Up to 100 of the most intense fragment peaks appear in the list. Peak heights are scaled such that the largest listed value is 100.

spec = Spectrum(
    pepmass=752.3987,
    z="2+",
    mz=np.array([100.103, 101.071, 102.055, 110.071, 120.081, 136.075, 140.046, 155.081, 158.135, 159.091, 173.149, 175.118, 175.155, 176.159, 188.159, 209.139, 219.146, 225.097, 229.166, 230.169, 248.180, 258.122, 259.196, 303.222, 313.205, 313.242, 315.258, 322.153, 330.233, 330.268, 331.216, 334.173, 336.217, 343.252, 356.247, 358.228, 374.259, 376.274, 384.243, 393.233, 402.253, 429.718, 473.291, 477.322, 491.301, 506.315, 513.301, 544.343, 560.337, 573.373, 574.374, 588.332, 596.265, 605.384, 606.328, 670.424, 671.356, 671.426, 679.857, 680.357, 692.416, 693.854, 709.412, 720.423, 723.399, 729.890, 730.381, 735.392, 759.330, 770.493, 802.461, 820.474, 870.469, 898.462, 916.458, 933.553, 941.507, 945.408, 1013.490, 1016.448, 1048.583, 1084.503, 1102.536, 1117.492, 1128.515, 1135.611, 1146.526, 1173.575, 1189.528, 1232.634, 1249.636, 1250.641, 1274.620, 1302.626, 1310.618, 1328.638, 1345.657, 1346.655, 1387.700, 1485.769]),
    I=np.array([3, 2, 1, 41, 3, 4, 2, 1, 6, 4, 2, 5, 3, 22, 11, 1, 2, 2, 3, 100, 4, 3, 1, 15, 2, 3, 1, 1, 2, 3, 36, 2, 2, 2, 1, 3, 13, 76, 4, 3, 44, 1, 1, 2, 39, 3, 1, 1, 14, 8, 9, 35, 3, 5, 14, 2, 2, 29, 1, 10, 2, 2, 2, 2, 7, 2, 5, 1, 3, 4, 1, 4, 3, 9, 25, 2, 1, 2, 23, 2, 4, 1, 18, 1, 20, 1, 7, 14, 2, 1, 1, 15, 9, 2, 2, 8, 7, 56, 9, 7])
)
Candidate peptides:
* (+229.16)-TAWYFDDK(+229.16) 99%
Mods: a TMT 6/10/11-plex tag on the N-terminus and a TMT 6/10/11-plex tag on K8; Chemical formula: C66[13C]8H104N12[15N]2O19; Theoretical neutral mass: 1502.7811 Da; Bond coverage: 6 of 7; Precursor neutral mass: 1502.783 Da
Assigned peaks: {"y1": 376.274, "y2": 491.301, "y3": 606.328, "y5": 916.458, "y6": 1102.536, "y7": 1173.575, "b1": 331.216, "b2": 402.253, "b3": 588.332, "b5": 898.462, "b6": 1013.490, "b7": 1128.515, "y2-H2O": 473.291, "y4-H2O": 735.392, "b2-H2O": 384.243, "a1": 303.222, "a2": 374.259, "a3": 560.337, "a5": 870.469, "internal AW": 258.122, "immonium F": 120.081, "immonium Y": 136.075, "immonium W": 159.091, "cleaved tag": 230.169}

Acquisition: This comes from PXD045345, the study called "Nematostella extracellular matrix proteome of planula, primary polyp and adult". Organism(s): Nematostella vectensis. Experimental condition: material: decellularized mesoglea (extracellular matrix). The digesting enzyme was trypsin. MS used: Q Exactive.